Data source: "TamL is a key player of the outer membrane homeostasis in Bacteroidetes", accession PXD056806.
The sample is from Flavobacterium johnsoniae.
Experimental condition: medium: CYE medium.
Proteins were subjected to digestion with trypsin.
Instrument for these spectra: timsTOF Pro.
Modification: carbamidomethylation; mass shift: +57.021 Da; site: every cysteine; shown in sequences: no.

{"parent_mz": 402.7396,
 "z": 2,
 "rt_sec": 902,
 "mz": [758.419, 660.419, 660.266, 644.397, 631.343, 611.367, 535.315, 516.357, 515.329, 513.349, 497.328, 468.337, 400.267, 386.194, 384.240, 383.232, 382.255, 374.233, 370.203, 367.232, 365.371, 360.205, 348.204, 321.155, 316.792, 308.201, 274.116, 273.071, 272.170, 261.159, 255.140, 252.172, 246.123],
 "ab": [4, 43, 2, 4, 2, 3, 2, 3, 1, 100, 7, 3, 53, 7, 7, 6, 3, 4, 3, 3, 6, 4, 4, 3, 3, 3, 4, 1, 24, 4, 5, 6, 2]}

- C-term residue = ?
  Arginine (R).

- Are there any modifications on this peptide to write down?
  Modifications to report: none.

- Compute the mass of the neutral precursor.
  First m/z − 1.00728, then × 2: 803.465 Da.

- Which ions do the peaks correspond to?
  261.159 -> internal FL | 272.170 -> y2 | 274.116 -> b3-H2O | 374.233 -> y6 2+ | 382.255 -> y3-H2O | 400.267 -> y3 | 513.349 -> y4 | 660.419 -> y5

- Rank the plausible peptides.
  GSFLKPR
How sure: 0.99

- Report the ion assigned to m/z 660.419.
  m/z 660.419 is due to y5, that is, the last 5 residues (FLKPR), charge 1+.

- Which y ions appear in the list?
  y2, y3, y4, y5 and y6.

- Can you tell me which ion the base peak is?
  The ion y4 gives the peak at m/z 513.349; it corresponds to the last 4 residues (LKPR), charge 1+.